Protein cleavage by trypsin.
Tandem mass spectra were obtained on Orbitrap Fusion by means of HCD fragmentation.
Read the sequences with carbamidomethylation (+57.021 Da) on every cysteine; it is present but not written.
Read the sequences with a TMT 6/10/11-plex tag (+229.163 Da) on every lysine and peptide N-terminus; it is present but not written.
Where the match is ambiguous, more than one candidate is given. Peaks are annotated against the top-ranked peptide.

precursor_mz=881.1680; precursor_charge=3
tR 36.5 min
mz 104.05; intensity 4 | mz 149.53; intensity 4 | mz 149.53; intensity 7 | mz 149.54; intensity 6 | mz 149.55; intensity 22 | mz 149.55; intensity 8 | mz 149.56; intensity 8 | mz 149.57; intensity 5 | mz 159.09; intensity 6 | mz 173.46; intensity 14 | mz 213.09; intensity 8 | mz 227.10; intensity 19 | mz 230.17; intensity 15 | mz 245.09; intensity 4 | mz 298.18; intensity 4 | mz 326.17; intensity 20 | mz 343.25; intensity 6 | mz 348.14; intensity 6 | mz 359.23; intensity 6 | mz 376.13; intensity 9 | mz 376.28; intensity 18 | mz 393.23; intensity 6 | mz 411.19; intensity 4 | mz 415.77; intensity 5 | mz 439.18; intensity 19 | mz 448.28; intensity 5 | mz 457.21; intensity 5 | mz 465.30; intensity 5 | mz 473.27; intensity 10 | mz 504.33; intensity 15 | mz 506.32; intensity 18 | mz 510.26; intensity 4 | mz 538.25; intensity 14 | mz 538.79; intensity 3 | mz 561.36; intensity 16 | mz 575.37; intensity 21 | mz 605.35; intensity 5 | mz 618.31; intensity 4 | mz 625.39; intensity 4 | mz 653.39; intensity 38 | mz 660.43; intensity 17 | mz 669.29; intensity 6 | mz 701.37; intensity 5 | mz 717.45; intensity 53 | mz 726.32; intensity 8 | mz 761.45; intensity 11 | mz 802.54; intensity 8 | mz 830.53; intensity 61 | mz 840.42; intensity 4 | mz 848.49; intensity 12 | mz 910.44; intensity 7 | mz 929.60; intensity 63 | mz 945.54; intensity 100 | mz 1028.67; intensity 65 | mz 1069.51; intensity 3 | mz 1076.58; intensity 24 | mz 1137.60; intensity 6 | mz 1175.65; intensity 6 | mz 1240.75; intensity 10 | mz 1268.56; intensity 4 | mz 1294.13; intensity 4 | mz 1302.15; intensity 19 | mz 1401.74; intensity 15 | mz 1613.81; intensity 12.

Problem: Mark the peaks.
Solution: 376.28 (y1 +K) | 504.33 (y2 +Q) | 575.37 (y3 +A) | 761.45 (y4 +W) | 848.49 (y5 +S) | 945.54 (y6 +P) | 473.27 (y6++) | 1076.58 (y7 +M) | 538.79 (y7++) | 1175.65 (y8 +V) | 1401.74 (y10 +PE) | 701.37 (y10++) | 1613.81 (y12 +PD) | 448.28 (b2 +AF) | 561.36 (b3 +L) | 660.43 (b4 +V) | 717.45 (b5 +G) | 830.53 (b6 +I) | 929.60 (b7 +V) | 1028.67 (b8 +V) | 1240.75 (b10 +PD) | 802.54 (a6) | 213.09 (int PD) | 227.10 (int PE) | 326.17 (int PEV) | 439.18 (int PDPE) | 457.21 (int PEVM) | 538.25 (int PDPEV) | 669.29 (int PDPEVM) | 104.05 (M immonium) | 159.09 (W immonium) | 230.17 (intact tag)

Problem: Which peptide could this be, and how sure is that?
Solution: AFLVGIVVPDPEVMPSWAQK (prob. 99%)

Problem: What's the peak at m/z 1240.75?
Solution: m/z 1240.75: b10, the first 10 residues (AFLVGIVVPD), charge 1+.

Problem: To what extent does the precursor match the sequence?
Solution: The calculated value is m/z 881.1658, and the resulting error is +2.5 ppm.

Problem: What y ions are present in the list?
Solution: y1, y2, y3, y4, y5, y6, y7, y8, y10 and y12.